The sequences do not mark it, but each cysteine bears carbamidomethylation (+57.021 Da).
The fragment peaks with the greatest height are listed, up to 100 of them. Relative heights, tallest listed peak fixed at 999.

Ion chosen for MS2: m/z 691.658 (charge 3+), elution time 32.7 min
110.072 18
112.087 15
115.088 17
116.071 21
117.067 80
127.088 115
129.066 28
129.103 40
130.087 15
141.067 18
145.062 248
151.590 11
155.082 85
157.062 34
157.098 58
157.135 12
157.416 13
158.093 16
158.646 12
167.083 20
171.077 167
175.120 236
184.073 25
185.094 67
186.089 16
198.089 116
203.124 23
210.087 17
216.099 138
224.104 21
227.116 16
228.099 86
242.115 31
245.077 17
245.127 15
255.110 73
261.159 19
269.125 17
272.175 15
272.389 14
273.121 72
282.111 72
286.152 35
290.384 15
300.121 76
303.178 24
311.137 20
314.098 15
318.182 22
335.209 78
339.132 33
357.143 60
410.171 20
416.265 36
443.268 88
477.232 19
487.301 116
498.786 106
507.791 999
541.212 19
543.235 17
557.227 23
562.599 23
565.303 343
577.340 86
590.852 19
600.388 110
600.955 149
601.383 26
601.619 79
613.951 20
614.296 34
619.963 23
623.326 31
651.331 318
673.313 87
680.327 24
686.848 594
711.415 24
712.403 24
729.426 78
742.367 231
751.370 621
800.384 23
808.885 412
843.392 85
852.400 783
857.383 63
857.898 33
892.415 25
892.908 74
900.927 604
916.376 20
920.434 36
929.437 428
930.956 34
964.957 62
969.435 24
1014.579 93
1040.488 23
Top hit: SGAGPSDEAGDDERELALQR (confidence 99%)
Formula: C82H133N27O36; Calculated mass: 2071.9407 Da; Backbone bonds with an ion: 17 of 19; From protein: Voltage-gated potassium channel KCNC4 (KCNC4, Q03721); Order not fixed by the main ion series: S1-G2, G10-D11
Ion assignments:
- 112.087: imm. R-NH3
- 117.067: a2
- 127.088: int GP-CO
- 129.066: int GA
- 145.062: b2
- 155.082: int GP
- 157.098: int PS-CO
- 158.093: y1-NH3
- 167.083: int PS-H2O
- 175.120: y1
- 185.094: int PS
- 186.089: int GAG
- 198.089: b3-H2O
- 216.099: b3
- 224.104: int GPS-H2O
- 242.115: int GPS
- 245.077: int DE
- 245.127: a4
- 255.110: b4-H2O
- 273.121: b4
- 282.111: int PSD-H2O
- 286.152: y2-NH3
- 300.121: int PSD
- 303.178: y2
- 357.143: int GPSD
- 416.265: y3
- 443.268: y7++
- 487.301: y4
- 498.786: y8-H2O++
- 507.791: y8++
- 557.227: int PSDEAG
- 565.303: y9++
- 600.388: y5
- 619.963: y17+++
- 651.331: y11++
- 686.848: y12++
- 711.415: y6-H2O
- 712.403: y6-NH3
- 729.426: y6
- 742.367: y13-H2O++
- 751.370: y13++
- 808.885: y14++
- 843.392: y15-H2O++
- 852.400: y15++
- 892.415: y16-NH3++
- 900.927: y16++
- 920.434: y17-H2O++
- 929.437: y17++
- 964.957: y18++
- 1014.579: y8

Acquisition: Biological source: Homo sapiens. Fragmented by HCD.